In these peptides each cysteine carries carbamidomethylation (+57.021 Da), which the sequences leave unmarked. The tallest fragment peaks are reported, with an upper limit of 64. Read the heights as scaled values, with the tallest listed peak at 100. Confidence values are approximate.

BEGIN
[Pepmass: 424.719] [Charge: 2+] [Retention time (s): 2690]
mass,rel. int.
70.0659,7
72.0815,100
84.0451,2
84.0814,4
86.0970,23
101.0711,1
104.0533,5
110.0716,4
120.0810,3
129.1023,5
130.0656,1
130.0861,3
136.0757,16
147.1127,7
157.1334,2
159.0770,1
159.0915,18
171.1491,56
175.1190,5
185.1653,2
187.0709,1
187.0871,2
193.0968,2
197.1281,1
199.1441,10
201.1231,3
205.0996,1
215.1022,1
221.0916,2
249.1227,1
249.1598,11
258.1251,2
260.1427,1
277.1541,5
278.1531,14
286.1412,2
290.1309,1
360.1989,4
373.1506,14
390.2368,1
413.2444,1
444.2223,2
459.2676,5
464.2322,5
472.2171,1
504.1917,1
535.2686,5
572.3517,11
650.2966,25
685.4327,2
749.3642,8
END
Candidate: VVDAWMK (confidence 0.99)
Modified residues: none | Matched intensity: 71% | Backbone bonds with an ion: 6 of 6 | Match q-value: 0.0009 | Protein match: DNA-directed RNA polymerase subunit beta' (rpoC, A0A3G8M113) | Position in protein: 683-689 | Precursor neutral mass: 847.423 Da | Order not shown by the fragments: none
Matched peaks:
72.0815	Imm-V
84.0814	Imm-K-NH3
104.0533	Imm-M
129.1023	y1-H2O
130.0861	y1-NH3
147.1127	y1
159.0770	internal-DA-CO
159.0915	Imm-W
171.1491	a2
187.0709	internal-DA
199.1441	b2
215.1022	internal-VD
258.1251	internal-AW
260.1427	y2-H2O
278.1531	y2
286.1412	internal-VDA
373.1506	internal-DAW
464.2322	y3
472.2171	internal-VDAW
504.1917	internal-DAWM
535.2686	y4
650.2966	y5
749.3642	y6

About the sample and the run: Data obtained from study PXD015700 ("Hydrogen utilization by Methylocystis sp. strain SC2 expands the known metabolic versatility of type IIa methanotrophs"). Origin (species): Methylocystis hydrogenophila. Sample conditions: strain: SC2; material: cells. Proteins were subjected to digestion with trypsin. Tandem mass spectra were obtained on Q Exactive.